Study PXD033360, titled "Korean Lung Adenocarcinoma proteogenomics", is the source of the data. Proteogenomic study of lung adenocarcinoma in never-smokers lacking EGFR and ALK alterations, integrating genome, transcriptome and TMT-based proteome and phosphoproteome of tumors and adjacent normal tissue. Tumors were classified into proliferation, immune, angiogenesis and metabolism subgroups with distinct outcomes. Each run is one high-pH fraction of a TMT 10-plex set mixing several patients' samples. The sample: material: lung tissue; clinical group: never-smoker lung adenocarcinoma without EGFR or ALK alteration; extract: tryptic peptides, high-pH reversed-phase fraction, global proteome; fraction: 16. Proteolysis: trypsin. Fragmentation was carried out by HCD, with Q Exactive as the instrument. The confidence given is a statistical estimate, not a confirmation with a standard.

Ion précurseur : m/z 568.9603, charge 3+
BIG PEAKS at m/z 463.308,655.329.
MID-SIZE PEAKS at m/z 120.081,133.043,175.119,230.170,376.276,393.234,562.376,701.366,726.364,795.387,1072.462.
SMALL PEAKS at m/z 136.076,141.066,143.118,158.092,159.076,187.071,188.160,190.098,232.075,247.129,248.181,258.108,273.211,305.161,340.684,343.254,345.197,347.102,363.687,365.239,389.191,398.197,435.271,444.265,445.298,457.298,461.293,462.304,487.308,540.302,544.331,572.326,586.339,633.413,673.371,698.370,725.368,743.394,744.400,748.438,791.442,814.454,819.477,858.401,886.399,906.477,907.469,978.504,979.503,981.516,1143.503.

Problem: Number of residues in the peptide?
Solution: It contains 11 residues.

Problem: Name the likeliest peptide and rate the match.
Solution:
#1 (tmt)-YFDAC(cam)ADAVSK(tmt) - 99%

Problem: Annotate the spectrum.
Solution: 120.081: immonium F, 133.043: immonium C(cam), 136.076: immonium Y, 159.076: int(DA-CO), 187.071: int(DA), 230.170: whole tag, 232.075: int(AC(cam)), 258.108: int(ADA), 347.102: int(DAC(cam)), 365.239: a1, 376.276: y1, 393.234: b1, 445.298: y2-H2O, 463.308: y2, 540.302: b2, 562.376: y3, 633.413: y4, 655.329: b3, 698.370: a4, 726.364: b4, 748.438: y5, 819.477: y6, 858.401: a5, 886.399: b5, 979.503: y7, 1072.462: b7, 1143.503: b8

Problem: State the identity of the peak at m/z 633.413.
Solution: Assignment for m/z 633.413: y4, i.e. the last 4 residues (AVSK), charge 1+.